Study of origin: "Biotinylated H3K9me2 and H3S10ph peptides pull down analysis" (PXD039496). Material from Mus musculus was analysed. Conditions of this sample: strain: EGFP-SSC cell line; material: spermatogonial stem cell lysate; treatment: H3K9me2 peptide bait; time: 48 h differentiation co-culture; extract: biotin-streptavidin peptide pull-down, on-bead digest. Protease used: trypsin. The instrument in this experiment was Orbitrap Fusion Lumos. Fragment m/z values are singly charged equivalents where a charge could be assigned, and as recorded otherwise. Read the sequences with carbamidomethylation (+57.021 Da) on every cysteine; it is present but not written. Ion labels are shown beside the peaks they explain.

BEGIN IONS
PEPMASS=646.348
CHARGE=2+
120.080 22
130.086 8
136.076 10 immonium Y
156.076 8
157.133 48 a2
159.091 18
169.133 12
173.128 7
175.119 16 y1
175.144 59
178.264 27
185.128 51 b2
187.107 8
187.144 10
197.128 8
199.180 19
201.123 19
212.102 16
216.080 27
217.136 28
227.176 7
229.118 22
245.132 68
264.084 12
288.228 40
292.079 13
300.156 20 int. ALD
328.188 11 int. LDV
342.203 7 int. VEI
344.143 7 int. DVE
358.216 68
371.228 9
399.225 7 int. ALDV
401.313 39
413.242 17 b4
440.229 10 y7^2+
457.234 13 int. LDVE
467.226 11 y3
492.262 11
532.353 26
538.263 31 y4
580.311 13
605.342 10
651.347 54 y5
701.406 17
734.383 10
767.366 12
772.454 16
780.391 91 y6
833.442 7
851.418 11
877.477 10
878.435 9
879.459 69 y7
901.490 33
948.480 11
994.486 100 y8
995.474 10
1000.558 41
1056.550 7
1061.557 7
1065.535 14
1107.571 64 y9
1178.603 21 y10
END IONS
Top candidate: LALDVEIAT(fo)YR
Probability correct: 0.90
Modifications: formylation on T9
Molecular formula: C58H94N14O19
Monoisotopic mass: 1290.6820 Da
Share of listed intensity explained: 44%
Bond coverage: 9 of 10
Neutral mass: 1290.681 Da
Residues whose order the peaks leave open: T9-Y10